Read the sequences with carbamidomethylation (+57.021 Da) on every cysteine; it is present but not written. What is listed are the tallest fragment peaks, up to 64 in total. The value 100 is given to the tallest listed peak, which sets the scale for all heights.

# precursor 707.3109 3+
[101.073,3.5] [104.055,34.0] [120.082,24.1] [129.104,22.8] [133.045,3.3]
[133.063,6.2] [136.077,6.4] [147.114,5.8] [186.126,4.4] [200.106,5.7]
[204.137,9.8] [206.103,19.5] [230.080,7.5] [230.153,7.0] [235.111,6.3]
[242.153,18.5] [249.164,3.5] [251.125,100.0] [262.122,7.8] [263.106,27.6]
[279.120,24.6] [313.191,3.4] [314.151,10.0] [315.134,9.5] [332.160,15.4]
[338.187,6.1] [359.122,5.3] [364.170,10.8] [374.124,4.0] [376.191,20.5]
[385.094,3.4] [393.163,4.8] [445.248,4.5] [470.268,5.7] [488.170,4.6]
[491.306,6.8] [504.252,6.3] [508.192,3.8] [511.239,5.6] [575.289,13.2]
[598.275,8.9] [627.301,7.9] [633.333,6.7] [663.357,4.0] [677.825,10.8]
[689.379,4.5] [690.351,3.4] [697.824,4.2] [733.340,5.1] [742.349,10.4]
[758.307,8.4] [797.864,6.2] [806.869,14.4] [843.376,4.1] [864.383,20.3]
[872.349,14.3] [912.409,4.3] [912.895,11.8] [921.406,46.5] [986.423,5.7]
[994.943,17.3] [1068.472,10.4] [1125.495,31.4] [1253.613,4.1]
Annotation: 147.114 (y1); 204.137 (y2); 364.170 (y3); 511.239 (y4); 598.275 (y5); 758.307 (y6); 872.349 (y7); 1068.472 (y9); 1125.495 (y10); 627.301 (y11^2); 677.825 (y12^2); 742.349 (y13^2); 806.869 (y14^2); 864.383 (y15^2); 921.406 (y16^2); 994.943 (y17^2); 279.120 (b2); 393.163 (b3); 508.192 (b4); 129.104 (y1-H2O); 186.126 (y2-H2O); 733.340 (y13-H2O^2); 797.864 (y14-H2O^2); 912.895 (y16-NH3^2); 986.423 (y17-NH3^2); 251.125 (a2); 230.080 (ND internal); 230.153 (TK internal); 235.111 (SF internal); 262.122 (FN internal); 359.122 (NDE internal); 374.124 (DEE internal); 488.170 (NDEE internal); 104.055 (imm. M); 120.082 (imm. F); 133.045 (imm. C(cam))
Rank 1: MFNDEETKGPVNCSFCGK
ID confidence: secure, 99%
Matched intensity: 69%
Bonds covered: 16 of 17
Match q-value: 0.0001
Residues whose order the peaks leave open: P10-V11

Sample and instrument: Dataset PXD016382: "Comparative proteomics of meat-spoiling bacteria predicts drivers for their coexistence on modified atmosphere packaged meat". Conditions of this sample: material: bacterial cells; medium: meat simulation medium; time: exponential growth phase. Peptides were generated by digestion with trypsin. For these measurements the instrument was Q Exactive HF-X and fragmentation was done by HCD.